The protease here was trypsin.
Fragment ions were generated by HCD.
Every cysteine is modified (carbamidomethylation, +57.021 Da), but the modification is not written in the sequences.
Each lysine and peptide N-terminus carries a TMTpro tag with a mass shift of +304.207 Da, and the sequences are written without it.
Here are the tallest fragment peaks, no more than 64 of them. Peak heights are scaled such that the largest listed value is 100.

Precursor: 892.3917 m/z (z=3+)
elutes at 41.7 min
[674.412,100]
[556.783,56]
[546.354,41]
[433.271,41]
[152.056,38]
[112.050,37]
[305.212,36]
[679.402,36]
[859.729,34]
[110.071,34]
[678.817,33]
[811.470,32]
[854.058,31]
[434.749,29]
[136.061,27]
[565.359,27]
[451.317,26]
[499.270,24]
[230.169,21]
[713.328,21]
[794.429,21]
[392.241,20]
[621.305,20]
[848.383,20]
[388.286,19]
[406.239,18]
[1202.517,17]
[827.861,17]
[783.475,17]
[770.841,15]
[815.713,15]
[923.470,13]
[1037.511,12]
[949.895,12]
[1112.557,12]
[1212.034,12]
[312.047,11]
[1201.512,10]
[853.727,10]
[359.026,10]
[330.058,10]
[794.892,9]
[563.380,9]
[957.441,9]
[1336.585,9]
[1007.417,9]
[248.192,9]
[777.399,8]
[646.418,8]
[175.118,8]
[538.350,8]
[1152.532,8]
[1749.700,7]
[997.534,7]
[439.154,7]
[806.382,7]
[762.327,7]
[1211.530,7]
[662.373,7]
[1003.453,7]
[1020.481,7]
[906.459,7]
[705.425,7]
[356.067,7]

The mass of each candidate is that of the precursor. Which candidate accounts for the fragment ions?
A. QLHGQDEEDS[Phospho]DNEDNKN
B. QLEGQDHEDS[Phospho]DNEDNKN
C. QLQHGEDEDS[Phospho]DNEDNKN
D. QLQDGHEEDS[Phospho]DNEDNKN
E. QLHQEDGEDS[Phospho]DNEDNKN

Candidate C: QLQHGEDEDS[Phospho]DNEDNKN.

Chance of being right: 0.99
Labelled peaks: 565.359 is y(2); 679.402 is y(3); 794.429 is y(4); 923.470 is y(5); 1037.511 is y(6); 1152.532 is y(7); 433.271 is b(1); 546.354 is b(2); 674.412 is b(3); 811.470 is b(4); 406.239 is b(4)(2+); 434.749 is b(5)(2+); 997.534 is b(6); 499.270 is b(6)(2+); 1112.557 is b(7); 556.783 is b(7)(2+); 621.305 is b(8)(2+); 678.817 is b(9)(2+); 662.373 is y(3)-17; 777.399 is y(4)-17; 1020.481 is y(6)-17; 1336.585 is y(9)-98; 713.328 is b(10)-98(2+); 770.841 is b(11)-98(2+); 827.861 is b(12)-98(2+); 949.895 is b(14)-98(2+); 646.418 is a(3); 783.475 is a(4); 859.729 is precursor-98(3+); 439.154 is int. HGED; 110.071 is imm H; 305.212 is tag ion